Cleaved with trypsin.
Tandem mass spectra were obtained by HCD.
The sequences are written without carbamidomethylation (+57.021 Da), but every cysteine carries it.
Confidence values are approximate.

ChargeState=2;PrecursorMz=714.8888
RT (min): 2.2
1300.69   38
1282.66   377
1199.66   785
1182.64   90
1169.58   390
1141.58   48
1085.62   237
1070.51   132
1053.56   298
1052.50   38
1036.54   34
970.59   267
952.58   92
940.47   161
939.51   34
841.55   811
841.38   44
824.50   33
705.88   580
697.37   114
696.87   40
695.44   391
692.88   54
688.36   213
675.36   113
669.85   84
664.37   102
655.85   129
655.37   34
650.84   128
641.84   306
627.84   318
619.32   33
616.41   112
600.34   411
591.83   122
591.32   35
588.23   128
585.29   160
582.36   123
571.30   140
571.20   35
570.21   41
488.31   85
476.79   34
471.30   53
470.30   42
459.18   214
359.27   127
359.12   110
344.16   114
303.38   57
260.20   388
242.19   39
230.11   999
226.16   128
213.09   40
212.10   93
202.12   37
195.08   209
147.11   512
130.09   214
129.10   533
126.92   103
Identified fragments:
| m/z | ion |
|---|---|
| 147.11 | y1 |
| 260.20 | y2 |
| 359.27 | y3 |
| 488.31 | y4 |
| 616.41 | y5 |
| 841.55 | y7 |
| 970.59 | y8 |
| 1085.62 | y9 |
| 1199.66 | y10 |
| 600.34 | y10++ |
| 664.37 | y11++ |
| 230.11 | b2 |
| 344.16 | b3 |
| 459.18 | b4 |
| 588.23 | b5 |
| 1070.51 | b9 |
| 1169.58 | b10 |
| 585.29 | b10++ |
| 1282.66 | b11 |
| 641.84 | b11++ |
| 129.10 | y1-H2O |
| 130.09 | y1-NH3 |
| 242.19 | y2-H2O |
| 470.30 | y4-H2O |
| 952.58 | y8-H2O |
| 476.79 | y8-H2O++ |
| 1182.64 | y10-NH3 |
| 591.32 | y10-H2O++ |
| 591.83 | y10-NH3++ |
| 655.37 | y11-H2O++ |
| 655.85 | y11-NH3++ |
| 212.10 | b2-H2O |
| 213.09 | b2-NH3 |
| 570.21 | b5-H2O |
| 571.20 | b5-NH3 |
| 1052.50 | b9-H2O |
| 202.12 | a2 |
| 1141.58 | a10 |
| 705.88 | p-H2O++ |
| 226.16 | PK internal |
| 359.12 | NDE internal |
| 582.36 | PKKEV internal |
| 695.44 | PKKEVI internal |
Sequences that fit:
  TQNDEPKKEVIK | near certain, 99%
PTMs: none | Monoisotopic mass: 1427.7620 Da | Mass error: +0.7 ppm | Share of listed intensity explained: 81% | Order taken from the database: P6-K7